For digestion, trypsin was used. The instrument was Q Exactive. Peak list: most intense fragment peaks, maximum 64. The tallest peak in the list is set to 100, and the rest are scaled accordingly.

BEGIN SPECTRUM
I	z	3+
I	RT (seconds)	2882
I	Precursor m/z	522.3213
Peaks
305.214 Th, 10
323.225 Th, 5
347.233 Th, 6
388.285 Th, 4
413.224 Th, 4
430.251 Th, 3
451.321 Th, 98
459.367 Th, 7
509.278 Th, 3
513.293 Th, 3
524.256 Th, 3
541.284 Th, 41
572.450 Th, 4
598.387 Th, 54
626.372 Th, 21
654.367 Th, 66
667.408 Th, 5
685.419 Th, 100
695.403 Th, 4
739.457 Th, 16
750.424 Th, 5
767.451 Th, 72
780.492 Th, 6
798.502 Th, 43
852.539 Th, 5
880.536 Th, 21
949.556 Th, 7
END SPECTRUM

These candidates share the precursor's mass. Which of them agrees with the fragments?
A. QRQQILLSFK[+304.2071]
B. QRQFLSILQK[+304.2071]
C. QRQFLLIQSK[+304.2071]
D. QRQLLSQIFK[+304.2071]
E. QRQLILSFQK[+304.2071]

QRQQILLSFK[+304.2071], candidate A.

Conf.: 99%
Peak identities: y1 at 451.321 | y2 at 598.387 | y3 at 685.419 | y4 at 798.502 | b3 at 413.224 | b4 at 541.284 | b5 at 654.367 | b6 at 767.451 | b7 at 880.536 | y3-H2O at 667.408 | y4-H2O at 780.492 | b4-NH3 at 524.256 | b6-NH3 at 750.424 | b8-H2O at 949.556 | a5 at 626.372 | a6 at 739.457 | a7 at 852.539 | cleaved tag at 305.214